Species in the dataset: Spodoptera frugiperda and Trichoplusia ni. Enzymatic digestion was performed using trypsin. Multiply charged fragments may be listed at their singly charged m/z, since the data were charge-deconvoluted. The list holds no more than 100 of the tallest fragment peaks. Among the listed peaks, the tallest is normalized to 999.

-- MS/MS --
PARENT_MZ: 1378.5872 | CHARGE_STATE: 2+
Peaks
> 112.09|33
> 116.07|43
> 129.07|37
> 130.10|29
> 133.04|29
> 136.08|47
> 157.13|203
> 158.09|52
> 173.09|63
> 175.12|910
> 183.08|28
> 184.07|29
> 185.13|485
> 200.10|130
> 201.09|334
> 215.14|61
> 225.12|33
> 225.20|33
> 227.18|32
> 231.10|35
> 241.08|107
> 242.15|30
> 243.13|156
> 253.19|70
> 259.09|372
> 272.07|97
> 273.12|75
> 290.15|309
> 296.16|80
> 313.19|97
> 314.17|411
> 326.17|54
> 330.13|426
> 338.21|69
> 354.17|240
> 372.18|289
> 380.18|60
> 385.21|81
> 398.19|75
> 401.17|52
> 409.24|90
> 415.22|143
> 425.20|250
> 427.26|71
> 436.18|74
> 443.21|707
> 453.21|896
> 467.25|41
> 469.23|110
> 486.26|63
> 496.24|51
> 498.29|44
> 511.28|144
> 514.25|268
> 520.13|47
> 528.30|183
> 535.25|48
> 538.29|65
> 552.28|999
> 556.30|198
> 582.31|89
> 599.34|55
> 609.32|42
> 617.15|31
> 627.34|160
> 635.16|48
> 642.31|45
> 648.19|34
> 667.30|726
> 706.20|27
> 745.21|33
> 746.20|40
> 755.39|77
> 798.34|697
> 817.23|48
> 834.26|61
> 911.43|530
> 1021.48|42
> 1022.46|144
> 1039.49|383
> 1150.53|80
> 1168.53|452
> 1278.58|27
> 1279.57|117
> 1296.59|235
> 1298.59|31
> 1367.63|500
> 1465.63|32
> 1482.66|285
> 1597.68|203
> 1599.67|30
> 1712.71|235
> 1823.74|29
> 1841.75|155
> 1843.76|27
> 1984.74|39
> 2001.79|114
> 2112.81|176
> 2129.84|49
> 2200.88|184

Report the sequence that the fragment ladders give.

Precursor m/z 1378.5872 at 2+ works out to 2755.160 Da neutral mass.

y series | from C-terminus | start H2O + H+ (19.018):
y1 175.12: +156.10 = R
y2 290.15: +115.03 = D
y3 453.21: +163.06 = Y
y4 552.28: +99.07 = V
y5 667.30: +115.02 = D
y6 798.34: +131.04 = M
y7 911.43: +113.09 = L/I
y8 1039.49: +128.06 = Q
y9 1168.53: +129.04 = E
y10 1296.59: +128.06 = Q
y11 1367.63: +71.04 = A
y12 1482.66: +115.03 = D
y13 1597.68: +115.02 = D
y14 1712.71: +115.03 = D
y15 1841.75: +129.04 = E
y16 2001.79: +160.04 = C(+57.02)
y17 2129.84: +128.05 = Q
y18 2200.88: +71.04 = A
How far from the last y ion to MH+? 555.29 = an open gap

The b ladder begins at 1.007 (a proton) and is read from the N-terminus:
b2 185.13: +184.12 = tentatively A + L/I, order unknown
b3 314.17: +129.04 = E
b4 443.21: +129.04 = E
b5 556.30: +113.09 = L/I
b6 627.34: +71.04 = A
b7 755.39: +128.05 = Q

Putting the steps together: [184.12 Da]EELAQC[+57.0215]EDDDAQEQLMDVYDR. This is not a full sequence. I and L are not distinguished.

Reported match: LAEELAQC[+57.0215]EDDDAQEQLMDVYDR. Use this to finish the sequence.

184.12 Da is LA, whose residues add up to 184.121.
Its calculated mass is 2755.159 Da, and the precursor gives 2755.160.

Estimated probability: 99%
Peak labels: imm(R-NH3) = 112.09, imm(C(cam)) = 133.04, imm(Y) = 136.08, a2 = 157.13, y1-NH3 = 158.09, internal AE-CO = 173.09, y1 = 175.12, internal AE-H2O = 183.08, b2 = 185.13, internal AQ = 200.10, internal AE = 201.09, internal EL-CO = 215.14, internal EL-H2O = 225.12, internal EE-CO = 231.10, internal EE-H2O = 241.08, internal QL = 242.15, internal EL = 243.13, internal EE = 259.09, y2-NH3 = 273.12, y2 = 290.15, b3-H2O = 296.16, internal LAQ = 313.19, b3 = 314.17, internal AEE = 330.13, internal EEL-H2O = 354.17, internal EEL = 372.18, a4 = 415.22, b4-H2O = 425.20, y3-NH3 = 436.18, b4 = 443.21, y3 = 453.21, internal C[+57.0215]EDD = 520.13, a5 = 528.30, y4-NH3 = 535.25, b5-H2O = 538.29, y4 = 552.28, b5 = 556.30, a6 = 599.34, b6-H2O = 609.32, b6 = 627.34, y5 = 667.30, b7 = 755.39, y6 = 798.34, y7 = 911.43, y8-H2O = 1021.48, y8-NH3 = 1022.46, y8 = 1039.49, y9-H2O = 1150.53, y9 = 1168.53, y10-H2O = 1278.58, y10-NH3 = 1279.57, y10 = 1296.59, y11 = 1367.63, y12-NH3 = 1465.63, y12 = 1482.66, y13 = 1597.68, y14 = 1712.71, y15-H2O = 1823.74, y15 = 1841.75, y16-NH3 = 1984.74, y16 = 2001.79, y17-NH3 = 2112.81, y17 = 2129.84, y18 = 2200.88